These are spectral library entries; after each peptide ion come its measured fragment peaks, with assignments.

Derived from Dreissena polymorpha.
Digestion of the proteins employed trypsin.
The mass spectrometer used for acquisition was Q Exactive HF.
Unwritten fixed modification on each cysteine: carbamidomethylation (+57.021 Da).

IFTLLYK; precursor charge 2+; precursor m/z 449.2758
(69.070,0.02)
(70.066,0.28)
(72.081,0.03)
(84.081,0.16) Imm-K-NH3
(86.097,1.00) Imm-L/I
(88.040,0.02)
(91.058,0.02)
(120.081,0.47) Imm-F
(127.087,0.02)
(129.102,0.31) y1-H2O
(130.065,0.09)
(130.087,0.07) y1-NH3
(136.076,0.12) Imm-Y
(143.118,0.04)
(147.113,0.15) y1
(155.082,0.07)
(175.086,0.13)
(213.680,0.12)
(215.139,0.09) internal TL
(217.097,0.03)
(233.165,0.24) a2
(235.108,0.34)
(261.160,0.04) b2
(275.210,0.02)
(276.175,0.02)
(280.112,0.03)
(310.176,0.17) y2
(310.210,0.02) internal TLL-H2O
(328.222,0.09) internal TLL
(344.197,0.08) b3-H2O
(361.028,0.02)
(362.206,0.02) b3
(363.025,0.02)
(423.259,0.06) y3
(536.341,0.04) y4
(579.320,0.09)
(637.393,0.13) y5
(784.463,0.07) y6
Probability correct: 0.98

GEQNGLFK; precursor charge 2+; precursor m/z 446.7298
(70.066,0.13)
(72.081,0.13)
(73.047,0.06)
(84.045,0.15) Imm-E-H2O
(84.081,0.21) Imm-K-NH3
(86.097,0.34) Imm-L/I
(91.058,0.12)
(101.071,0.15) Imm-Q
(102.055,0.11) Imm-E
(120.081,1.00) Imm-F
(124.039,0.08)
(127.086,0.14)
(129.102,0.23) y1-H2O
(130.086,0.14) y1-NH3
(136.076,0.17)
(141.066,0.30)
(147.113,0.25) y1
(159.076,0.39) a2
(167.055,0.12)
(175.119,0.10)
(177.102,0.08)
(187.071,0.14) b2
(205.098,0.09)
(213.899,0.05)
(285.154,0.05) internal NGL
(288.202,0.06)
(294.181,0.24) y2
(300.129,0.05) internal QNG
(319.137,0.05)
(347.227,0.07)
(359.027,0.13)
(360.028,0.35)
(361.026,0.23)
(368.192,0.06)
(435.268,0.06)
(464.284,0.06) y4
(578.333,0.08) y5
(688.391,0.08)
(689.359,0.12) y6-NH3
(745.417,0.08)
Probability correct: 0.99

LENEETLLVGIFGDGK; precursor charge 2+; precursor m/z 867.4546
(120.081,0.26) Imm-F
(129.102,0.24) y1-H2O
(136.076,0.09)
(147.113,0.10) y1
(169.134,0.07)
(175.119,0.09)
(187.144,0.29)
(204.135,0.33) y2
(215.139,0.50) a2
(216.097,0.11) internal EN-CO
(226.082,0.18) internal EN-H2O
(243.134,0.37) b2
(244.093,0.29) internal EN
(319.161,0.12) y3
(320.122,0.08) internal FGD
(326.170,0.08)
(343.234,0.07)
(355.124,0.12) internal ENE-H2O
(356.109,0.07)
(357.176,0.18) b3
(358.172,0.07) y4-H2O
(373.135,0.21) internal ENE
(376.183,0.39) y4
(456.173,0.08)
(486.221,0.08) b4
(505.241,0.09) y5-H2O
(523.251,0.77) y5
(569.259,0.08)
(570.241,0.08)
(636.333,0.15) y6
(681.270,0.07)
(693.357,1.00) y7
(792.425,0.59) y8
(794.366,0.07)
(812.384,0.07)
(905.510,0.46) y9
(1018.594,0.27) y10
(1119.643,0.33) y11
(1248.692,0.16) y12
(1491.736,0.07)
Probability correct: 0.99

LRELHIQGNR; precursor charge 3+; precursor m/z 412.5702
(86.097,0.91) Imm-L/I
(110.072,0.86) Imm-H
(112.087,0.10) Imm-R-NH3
(120.081,0.10)
(127.087,0.18) b2-NH3++
(129.102,0.29)
(133.043,0.06)
(136.075,0.14)
(158.092,0.10) y1-NH3
(175.119,0.40) y1
(197.128,0.11)
(213.582,0.07)
(215.139,0.11)
(223.155,0.07) internal LH-CO
(246.127,0.06)
(251.151,0.07) internal LH
(253.165,0.10) b2-NH3
(267.107,0.08)
(270.191,0.08) b2
(272.134,0.06) y2-NH3
(302.682,0.06)
(304.161,0.08)
(311.195,1.00)
(325.193,0.22) b5++
(346.183,0.36) y3
(362.696,0.06) y6++
(371.239,0.08) a3
(399.234,0.23) b3
(456.230,0.15) y4-H2O
(457.216,0.26) y4-NH3
(474.242,0.70) y4
(484.324,0.24) a4
(512.320,0.40) b4
(515.292,0.08)
(516.295,0.09)
(580.278,0.09)
(581.276,0.24)
(587.326,0.29) y5
(621.386,0.22) a5
(649.378,0.49) b5
Probability correct: 0.99